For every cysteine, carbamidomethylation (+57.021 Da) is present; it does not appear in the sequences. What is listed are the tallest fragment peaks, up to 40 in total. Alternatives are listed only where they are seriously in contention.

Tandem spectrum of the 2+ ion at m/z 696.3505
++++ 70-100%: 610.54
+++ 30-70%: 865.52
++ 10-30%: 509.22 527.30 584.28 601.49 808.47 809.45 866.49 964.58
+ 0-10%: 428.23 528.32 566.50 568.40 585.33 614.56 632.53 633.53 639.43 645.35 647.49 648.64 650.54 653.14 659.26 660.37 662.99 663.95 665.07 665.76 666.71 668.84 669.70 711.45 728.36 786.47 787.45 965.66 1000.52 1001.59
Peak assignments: y7+ (711.45) | y8+ (808.47) | y9+ (865.52) | y10+ (964.58) | y13++ (610.54) | b5+ (428.23) | b6+ (527.30) | b7+ (584.28) | y13-H2O++ (601.49) | b6-H2O+ (509.22) | b6+ isotope (528.32) | b7+ isotope (585.33) | y8+ isotope (809.45) | y9+ isotope (866.49) | y10+ isotope (965.66)
Top hit: GDPGTVGPPGPVGER, probability 0.90
Mods: none | Molecular formula: C59H94N18O21 | Precursor error: +1.7 ppm | Cleavages seen: 5 of 14 | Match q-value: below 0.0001 | Source protein: Collagen alpha-2(V) chain (COL5A2, P05997) | Position in protein: 507-521 | Organism: Homo sapiens | Precursor neutral mass: 1390.686 Da

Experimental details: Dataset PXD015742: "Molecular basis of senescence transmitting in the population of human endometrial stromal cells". Sample species: Homo sapiens. Conditions of this sample: strain: endometrial stromal cells from menstrual blood; material: conditioned medium (secretome); treatment: untreated (young control); medium: serum-free DMEM/F12, 16 h conditioning. The digest was prepared with trypsin. Mass spectrometer: LTQ Orbitrap Velos. Low-resolution MS/MS; allow 0.5 m/z on fragment masses.